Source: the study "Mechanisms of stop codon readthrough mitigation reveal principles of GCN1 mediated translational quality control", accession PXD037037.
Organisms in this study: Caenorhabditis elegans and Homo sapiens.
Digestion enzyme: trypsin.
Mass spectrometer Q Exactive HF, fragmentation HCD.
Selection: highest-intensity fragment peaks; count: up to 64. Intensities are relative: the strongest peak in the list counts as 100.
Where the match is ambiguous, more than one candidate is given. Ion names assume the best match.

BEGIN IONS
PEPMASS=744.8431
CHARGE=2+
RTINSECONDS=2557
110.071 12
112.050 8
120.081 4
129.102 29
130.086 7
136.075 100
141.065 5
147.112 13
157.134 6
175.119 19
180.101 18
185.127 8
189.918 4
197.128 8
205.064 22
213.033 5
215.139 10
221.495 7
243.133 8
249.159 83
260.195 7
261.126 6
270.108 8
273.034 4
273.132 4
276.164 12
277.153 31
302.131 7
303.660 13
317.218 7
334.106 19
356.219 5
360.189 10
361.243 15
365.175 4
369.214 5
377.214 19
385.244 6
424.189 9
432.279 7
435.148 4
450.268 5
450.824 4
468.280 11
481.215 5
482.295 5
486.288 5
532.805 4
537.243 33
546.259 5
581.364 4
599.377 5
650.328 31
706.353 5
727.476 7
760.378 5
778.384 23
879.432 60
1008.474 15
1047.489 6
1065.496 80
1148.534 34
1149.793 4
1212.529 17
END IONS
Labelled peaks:
  175.119 y1
  276.164 y2
  377.214 y3
  537.243 y4
  650.328 y5
  778.384 y6
  879.432 y7
  1008.474 y8
  1065.496 y9
  1212.529 y10
  277.153 b2
  424.189 b3
  360.189 y3-NH3
  760.378 y6-H2O
  1047.489 y9-H2O
  1148.534 y10-CH4SO
  249.159 a2
  205.064 internal-M(ox)G
  261.126 internal-LM(ox)
  334.106 internal-M(ox)GE
  136.075 immonium Y
Best match: YLM(ox)GETQLC(cam)TTR (99%)
Mods: oxidation on M3 and carbamidomethylation on C9
Chemical formula: C61H101N17O22S2
Theoretical neutral mass: 1487.6749 Da
Precursor error: -2.2 ppm
Intensity explained: 67%
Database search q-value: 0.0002
Protein: rRNA-processing protein UTP23 homolog (UTP23, Q9BRU9)
Protein's organism: Homo sapiens
Stretches of unproven order: Y1-L2